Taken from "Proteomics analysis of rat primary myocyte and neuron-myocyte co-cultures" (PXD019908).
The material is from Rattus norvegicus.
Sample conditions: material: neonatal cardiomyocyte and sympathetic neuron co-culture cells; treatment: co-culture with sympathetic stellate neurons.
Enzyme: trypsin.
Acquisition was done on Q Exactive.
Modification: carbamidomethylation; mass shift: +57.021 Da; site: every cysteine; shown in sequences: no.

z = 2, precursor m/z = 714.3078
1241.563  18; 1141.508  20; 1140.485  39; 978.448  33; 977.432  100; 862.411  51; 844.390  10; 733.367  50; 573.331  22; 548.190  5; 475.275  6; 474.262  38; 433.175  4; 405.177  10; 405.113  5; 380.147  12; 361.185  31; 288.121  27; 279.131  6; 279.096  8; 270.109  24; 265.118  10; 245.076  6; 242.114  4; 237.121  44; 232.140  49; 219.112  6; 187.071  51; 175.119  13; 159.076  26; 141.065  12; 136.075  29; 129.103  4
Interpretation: GETYDECVLEGR (0.99)
Formula: C58H90N16O24S
Intensity explained: 86%
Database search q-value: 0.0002
Protein: Cation-independent mannose-6-phosphate receptor (Igf2r, G3V824)
Neutral mass: 1426.601 Da
Order not shown by the fragments: G1-E2
Identified fragments: {"y1 +R": 175.12, "y2 +G": 232.14, "y3 +E": 361.19, "y4 +L": 474.26, "y5 +V": 573.33, "y6 +C": 733.37, "y7 +E": 862.41, "y8 +D": 977.43, "y9 +Y": 1140.49, "y10 +T": 1241.56, "b2 +GE": 187.07, "b3 +T": 288.12, "y7-H2O": 844.39, "b3-H2O": 270.11, "b4-H2O": 433.18, "b5-H2O": 548.19, "a2": 159.08, "int. TY-CO": 237.12, "int. DE": 245.08, "int. TY": 265.12, "int. YD": 279.10, "int. TYD": 380.15, "imm. Y": 136.08}